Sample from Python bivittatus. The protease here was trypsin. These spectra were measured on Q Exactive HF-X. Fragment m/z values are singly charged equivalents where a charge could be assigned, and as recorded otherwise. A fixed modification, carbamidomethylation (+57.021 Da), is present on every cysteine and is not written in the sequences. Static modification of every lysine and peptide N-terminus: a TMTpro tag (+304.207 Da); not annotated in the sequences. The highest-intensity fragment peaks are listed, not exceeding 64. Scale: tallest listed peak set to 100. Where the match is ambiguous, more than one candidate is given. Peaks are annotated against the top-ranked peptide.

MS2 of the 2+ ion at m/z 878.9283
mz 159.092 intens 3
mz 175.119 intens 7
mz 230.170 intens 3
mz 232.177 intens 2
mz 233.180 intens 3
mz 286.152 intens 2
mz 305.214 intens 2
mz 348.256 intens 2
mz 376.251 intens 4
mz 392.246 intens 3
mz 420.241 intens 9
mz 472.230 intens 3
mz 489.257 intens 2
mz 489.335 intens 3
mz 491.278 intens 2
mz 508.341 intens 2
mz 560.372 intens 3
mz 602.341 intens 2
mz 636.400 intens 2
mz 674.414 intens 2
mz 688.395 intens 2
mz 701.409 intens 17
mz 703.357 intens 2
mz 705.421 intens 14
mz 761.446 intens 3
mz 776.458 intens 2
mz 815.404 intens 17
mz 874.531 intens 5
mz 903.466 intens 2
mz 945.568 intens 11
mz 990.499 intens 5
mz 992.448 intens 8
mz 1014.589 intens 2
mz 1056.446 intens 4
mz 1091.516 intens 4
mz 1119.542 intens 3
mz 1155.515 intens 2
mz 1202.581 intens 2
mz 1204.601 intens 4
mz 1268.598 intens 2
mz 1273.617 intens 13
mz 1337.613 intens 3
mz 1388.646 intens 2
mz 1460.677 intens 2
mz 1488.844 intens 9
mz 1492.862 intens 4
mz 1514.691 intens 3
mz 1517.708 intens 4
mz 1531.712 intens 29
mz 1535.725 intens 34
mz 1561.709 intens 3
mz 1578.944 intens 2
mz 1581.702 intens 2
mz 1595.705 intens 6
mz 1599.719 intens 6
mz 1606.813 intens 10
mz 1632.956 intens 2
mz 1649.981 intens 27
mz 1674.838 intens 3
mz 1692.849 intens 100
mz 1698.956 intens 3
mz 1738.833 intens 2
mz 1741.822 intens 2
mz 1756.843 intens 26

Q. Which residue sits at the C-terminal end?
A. Arginine, symbol R.

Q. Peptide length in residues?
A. 12 amino acid residues.

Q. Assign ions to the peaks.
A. 175.12 (y1); 489.26 (y3); 602.34 (y4); 701.41 (y5); 903.47 (y7); 990.50 (y8); 1119.54 (y9); 1337.61 (y11); 420.24 (b1); 491.28 (b2); 1056.45 (b7); 1155.52 (b8); 1268.60 (b9); 286.15 (y2-NH3); 472.23 (y3-NH3); 1202.58 (y10-CH4SO); 1273.62 (y11-CH4SO); 703.36 (b4-CH4SO); 992.45 (b7-CH4SO); 1091.52 (b8-CH4SO); 1204.60 (b9-CH4SO); 392.25 (a1); 1756.84 (parent); 159.09 (imm(W)); 305.21 (intact tag)

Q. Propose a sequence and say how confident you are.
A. DAM(ox)ESSDVIWQR - 99%

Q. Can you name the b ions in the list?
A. b1, b2, b7, b8 and b9.

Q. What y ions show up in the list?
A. y1, y3, y4, y5, y7, y8, y9 and y11.

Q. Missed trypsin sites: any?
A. Zero.